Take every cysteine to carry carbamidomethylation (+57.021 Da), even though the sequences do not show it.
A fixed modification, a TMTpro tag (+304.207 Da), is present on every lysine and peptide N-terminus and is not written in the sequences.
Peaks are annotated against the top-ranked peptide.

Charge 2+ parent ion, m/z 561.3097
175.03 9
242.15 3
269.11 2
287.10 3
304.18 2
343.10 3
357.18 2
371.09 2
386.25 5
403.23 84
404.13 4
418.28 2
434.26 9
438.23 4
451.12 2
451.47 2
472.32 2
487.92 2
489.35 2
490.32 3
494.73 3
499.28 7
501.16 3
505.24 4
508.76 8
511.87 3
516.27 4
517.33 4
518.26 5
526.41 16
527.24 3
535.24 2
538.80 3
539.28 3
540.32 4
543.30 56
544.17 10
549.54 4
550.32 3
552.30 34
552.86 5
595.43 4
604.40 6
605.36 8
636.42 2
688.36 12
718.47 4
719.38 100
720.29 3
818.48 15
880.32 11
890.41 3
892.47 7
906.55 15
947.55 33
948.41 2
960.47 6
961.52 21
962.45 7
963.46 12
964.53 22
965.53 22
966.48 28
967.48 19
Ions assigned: y1 (175.03); y2 (304.18); y3 (403.23); y4 (518.26); y6 (688.36); b1 (434.26); b2 (505.24); b3 (604.40); b4 (719.38); b5 (818.48); b6 (947.55); y2-NH3 (287.10); y3-NH3 (386.25); precursor-H2O^2 (552.30); y3 M+1 (404.13); b4 M+1 (720.29); b6 M+1 (948.41)
Top hit: EAVDVER, confident
Modified residues: only the fixed ones
Formula: C41[13C]7H81N11[15N]2O17
Theoretical neutral mass: 1120.6049 Da
Error: -0.0 ppm
Share of listed intensity explained: 48%
Bonds covered: 6 of 6
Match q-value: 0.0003
Source protein: Pyruvate dehydrogenase E1 component (KY5_2447, A0A291Q7I9)
Location: 785-791
Residues whose order the peaks leave open: none

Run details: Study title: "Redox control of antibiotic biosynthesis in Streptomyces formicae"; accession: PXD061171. Sampled organism(s): Streptomyces formicae. Conditions of this sample: material: whole-cell biomass; medium: SFM agar; time: 5 days growth. The digest was prepared with trypsin. Data were collected with CID fragmentation on Orbitrap Eclipse. Fragment masses are of low resolution, good to about 0.5 m/z.